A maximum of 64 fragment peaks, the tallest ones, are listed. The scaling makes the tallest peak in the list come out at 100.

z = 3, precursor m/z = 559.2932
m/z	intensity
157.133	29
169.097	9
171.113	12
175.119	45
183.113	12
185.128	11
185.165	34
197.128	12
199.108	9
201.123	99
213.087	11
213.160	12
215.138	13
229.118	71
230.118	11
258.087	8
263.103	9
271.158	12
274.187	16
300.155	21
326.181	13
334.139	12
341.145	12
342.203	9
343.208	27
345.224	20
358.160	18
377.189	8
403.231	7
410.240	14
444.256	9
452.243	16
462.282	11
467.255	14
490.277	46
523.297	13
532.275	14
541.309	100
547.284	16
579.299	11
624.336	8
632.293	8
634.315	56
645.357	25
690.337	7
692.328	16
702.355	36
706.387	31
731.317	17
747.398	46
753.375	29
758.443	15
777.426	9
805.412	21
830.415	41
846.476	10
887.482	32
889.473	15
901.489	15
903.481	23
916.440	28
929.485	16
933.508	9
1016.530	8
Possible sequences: {"RGYLPDQVISSDAVR": "good, 90%"}
Modifications: none
Molecular formula: C72H118N22O24
Calculated mass: 1674.8689 Da
Error: -6.7 ppm
Intensity explained: 28%
Interpreted peaks:
mz,ion
175.119,y1
274.187,y2
341.145,internal PDQ
345.224,y3
377.189,b3
462.282,a4
490.277,b4
547.284,y5
634.315,y6
702.355,b6
747.398,y7
830.415,b7
901.489,a8
929.485,b8

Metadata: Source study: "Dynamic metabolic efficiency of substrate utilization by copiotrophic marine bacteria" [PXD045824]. Species listed for the study: Alteromonas macleodii and Ruegeria pomeroyi DSS-3. Recorded for this sample: strain: DSS-3; material: cells; medium: acetate. Proteolysis was carried out with trypsin. Run on Orbitrap Fusion.